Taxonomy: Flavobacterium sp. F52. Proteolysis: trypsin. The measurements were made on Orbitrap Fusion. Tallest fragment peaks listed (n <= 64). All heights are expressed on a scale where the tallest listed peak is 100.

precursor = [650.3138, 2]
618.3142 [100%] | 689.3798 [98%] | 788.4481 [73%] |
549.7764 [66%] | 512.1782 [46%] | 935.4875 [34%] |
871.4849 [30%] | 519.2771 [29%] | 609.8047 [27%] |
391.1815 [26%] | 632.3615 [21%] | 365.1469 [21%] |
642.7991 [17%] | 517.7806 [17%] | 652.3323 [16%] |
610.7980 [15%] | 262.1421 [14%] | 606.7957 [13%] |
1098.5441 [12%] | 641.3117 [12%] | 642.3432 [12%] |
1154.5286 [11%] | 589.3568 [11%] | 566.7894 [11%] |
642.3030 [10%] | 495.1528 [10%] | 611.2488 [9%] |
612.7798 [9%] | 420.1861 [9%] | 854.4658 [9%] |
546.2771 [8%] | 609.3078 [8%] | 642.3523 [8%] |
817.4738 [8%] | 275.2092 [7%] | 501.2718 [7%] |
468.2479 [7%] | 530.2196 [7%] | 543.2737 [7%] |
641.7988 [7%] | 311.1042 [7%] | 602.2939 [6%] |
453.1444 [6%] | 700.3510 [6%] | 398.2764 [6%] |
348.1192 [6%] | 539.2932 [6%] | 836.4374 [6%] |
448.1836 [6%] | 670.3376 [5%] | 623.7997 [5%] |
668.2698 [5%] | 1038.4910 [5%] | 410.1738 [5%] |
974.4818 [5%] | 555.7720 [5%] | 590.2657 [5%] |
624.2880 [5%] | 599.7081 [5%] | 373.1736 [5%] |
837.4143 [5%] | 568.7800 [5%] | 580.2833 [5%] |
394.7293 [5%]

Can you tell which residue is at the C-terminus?
K, lysine.

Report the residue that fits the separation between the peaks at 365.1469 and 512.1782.
The gap comes to 147.0313. The residue that fits is methionine (M) with oxidation, residue mass 147.0354.

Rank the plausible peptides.
SNYM[Oxidation]VGLKEDK
P(correct): 99%

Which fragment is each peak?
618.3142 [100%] [precursor-CH4SO++] | 689.3798 [98%] [y6] | 788.4481 [73%] [y7] |
549.7764 [66%] [y9++] | 512.1782 [46%] [b4] | 935.4875 [34%] [y8] |
871.4849 [30%] [y8-CH4SO] | 519.2771 [29%] [y4] | 609.8047 [27%] [?] |
391.1815 [26%] [y3] | 632.3615 [21%] [y5] | 365.1469 [21%] [b3] |
642.7991 [17%] [?] | 517.7806 [17%] [y9-CH4SO++] | 652.3323 [16%] [?] |
610.7980 [15%] [?] | 262.1421 [14%] [y2] | 606.7957 [13%] [y10++] |
1098.5441 [12%] [y9] | 641.3117 [12%] [precursor-H2O++] | 642.3432 [12%] [?] |
1154.5286 [11%] [?] | 589.3568 [11%] [?] | 566.7894 [11%] [?] |
642.3030 [10%] [precursor-NH3++ isotope] | 495.1528 [10%] [b4-NH3] | 611.2488 [9%] [b5] |
612.7798 [9%] [?] | 420.1861 [9%] [?] | 854.4658 [9%] [?] |
546.2771 [8%] [?] | 609.3078 [8%] [?] | 642.3523 [8%] [?] |
817.4738 [8%] [?] | 275.2092 [7%] [?] | 501.2718 [7%] [y4-H2O] |
468.2479 [7%] [y8++] | 530.2196 [7%] [?] | 543.2737 [7%] [?] |
641.7988 [7%] [precursor-NH3++] | 311.1042 [7%] [int. YM[Oxidation]] | 602.2939 [6%] [?] |
453.1444 [6%] [?] | 700.3510 [6%] [?] | 398.2764 [6%] [int. VGLK] |
348.1192 [6%] [b3-NH3] | 539.2932 [6%] [?] | 836.4374 [6%] [?] |
448.1836 [6%] [b4-CH4SO] | 670.3376 [5%] [?] | 623.7997 [5%] [?] |
668.2698 [5%] [b6] | 1038.4910 [5%] [b9] | 410.1738 [5%] [int. YM[Oxidation]V] |
974.4818 [5%] [?] | 555.7720 [5%] [?] | 590.2657 [5%] [?] |
624.2880 [5%] [?] | 599.7081 [5%] [?] | 373.1736 [5%] [y3-H2O] |
837.4143 [5%] [?] | 568.7800 [5%] [?] | 580.2833 [5%] [?] |
394.7293 [5%] [y7++]

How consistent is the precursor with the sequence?
The error is -3.5 ppm, given a calculated m/z of 650.3161.

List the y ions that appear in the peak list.
y2, y3, y4, y5, y6, y7, y8, y9 and y10.